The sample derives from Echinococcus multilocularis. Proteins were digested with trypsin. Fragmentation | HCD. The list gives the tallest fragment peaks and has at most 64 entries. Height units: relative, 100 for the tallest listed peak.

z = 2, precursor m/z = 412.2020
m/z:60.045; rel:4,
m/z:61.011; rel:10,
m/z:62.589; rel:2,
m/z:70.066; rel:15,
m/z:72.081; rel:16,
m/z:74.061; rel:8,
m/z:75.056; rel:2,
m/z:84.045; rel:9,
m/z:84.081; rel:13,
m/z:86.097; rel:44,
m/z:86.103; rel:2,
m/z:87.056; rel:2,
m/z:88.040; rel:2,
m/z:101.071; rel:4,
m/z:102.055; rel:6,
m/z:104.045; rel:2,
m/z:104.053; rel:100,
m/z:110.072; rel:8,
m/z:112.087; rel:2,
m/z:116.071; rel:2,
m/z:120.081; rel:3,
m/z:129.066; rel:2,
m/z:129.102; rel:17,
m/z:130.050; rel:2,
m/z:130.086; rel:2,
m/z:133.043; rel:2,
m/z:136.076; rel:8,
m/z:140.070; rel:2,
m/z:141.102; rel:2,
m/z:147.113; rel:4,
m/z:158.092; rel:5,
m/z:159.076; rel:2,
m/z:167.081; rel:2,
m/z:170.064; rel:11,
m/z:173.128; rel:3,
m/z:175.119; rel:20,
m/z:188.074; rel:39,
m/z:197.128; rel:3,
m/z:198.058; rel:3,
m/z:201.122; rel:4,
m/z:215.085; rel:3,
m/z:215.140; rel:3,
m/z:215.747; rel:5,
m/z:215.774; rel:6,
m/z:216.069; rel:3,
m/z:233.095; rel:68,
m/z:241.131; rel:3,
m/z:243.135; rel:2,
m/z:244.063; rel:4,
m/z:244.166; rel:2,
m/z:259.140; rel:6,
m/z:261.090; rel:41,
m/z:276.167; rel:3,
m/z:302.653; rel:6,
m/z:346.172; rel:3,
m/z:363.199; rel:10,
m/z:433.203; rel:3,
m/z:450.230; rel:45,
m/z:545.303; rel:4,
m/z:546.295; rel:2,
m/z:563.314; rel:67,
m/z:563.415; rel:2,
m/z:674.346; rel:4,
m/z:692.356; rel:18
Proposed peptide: MELSSTR (prob. 99%)
Modified residues: none | Explained intensity: 69% | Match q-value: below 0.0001
Labelled peaks:
m/z:60.045; rel:4; ion:immonium S,
m/z:61.011; rel:10; ion:unassigned,
m/z:62.589; rel:2; ion:unassigned,
m/z:70.066; rel:15; ion:unassigned,
m/z:72.081; rel:16; ion:unassigned,
m/z:74.061; rel:8; ion:immonium T,
m/z:75.056; rel:2; ion:unassigned,
m/z:84.045; rel:9; ion:immonium E-18,
m/z:84.081; rel:13; ion:unassigned,
m/z:86.097; rel:44; ion:immonium L/I,
m/z:86.103; rel:2; ion:unassigned,
m/z:87.056; rel:2; ion:unassigned,
m/z:88.040; rel:2; ion:unassigned,
m/z:101.071; rel:4; ion:unassigned,
m/z:102.055; rel:6; ion:immonium E,
m/z:104.045; rel:2; ion:unassigned,
m/z:104.053; rel:100; ion:immonium M,
m/z:110.072; rel:8; ion:unassigned,
m/z:112.087; rel:2; ion:immonium R-17,
m/z:116.071; rel:2; ion:unassigned,
m/z:120.081; rel:3; ion:unassigned,
m/z:129.066; rel:2; ion:unassigned,
m/z:129.102; rel:17; ion:unassigned,
m/z:130.050; rel:2; ion:unassigned,
m/z:130.086; rel:2; ion:unassigned,
m/z:133.043; rel:2; ion:unassigned,
m/z:136.076; rel:8; ion:unassigned,
m/z:140.070; rel:2; ion:unassigned,
m/z:141.102; rel:2; ion:unassigned,
m/z:147.113; rel:4; ion:unassigned,
m/z:158.092; rel:5; ion:y1-17,
m/z:159.076; rel:2; ion:unassigned,
m/z:167.081; rel:2; ion:unassigned,
m/z:170.064; rel:11; ion:unassigned,
m/z:173.128; rel:3; ion:internal-LS-28,
m/z:175.119; rel:20; ion:y1,
m/z:188.074; rel:39; ion:unassigned,
m/z:197.128; rel:3; ion:unassigned,
m/z:198.058; rel:3; ion:unassigned,
m/z:201.122; rel:4; ion:internal-LS,
m/z:215.085; rel:3; ion:unassigned,
m/z:215.140; rel:3; ion:internal-EL-28,
m/z:215.747; rel:5; ion:unassigned,
m/z:215.774; rel:6; ion:unassigned,
m/z:216.069; rel:3; ion:unassigned,
m/z:233.095; rel:68; ion:a2,
m/z:241.131; rel:3; ion:unassigned,
m/z:243.135; rel:2; ion:internal-EL,
m/z:244.063; rel:4; ion:unassigned,
m/z:244.166; rel:2; ion:unassigned,
m/z:259.140; rel:6; ion:y2-17,
m/z:261.090; rel:41; ion:b2,
m/z:276.167; rel:3; ion:y2,
m/z:302.653; rel:6; ion:unassigned,
m/z:346.172; rel:3; ion:y3-17,
m/z:363.199; rel:10; ion:y3,
m/z:433.203; rel:3; ion:y4-17,
m/z:450.230; rel:45; ion:y4,
m/z:545.303; rel:4; ion:y5-18,
m/z:546.295; rel:2; ion:unassigned,
m/z:563.314; rel:67; ion:y5,
m/z:563.415; rel:2; ion:unassigned,
m/z:674.346; rel:4; ion:y6-18,
m/z:692.356; rel:18; ion:y6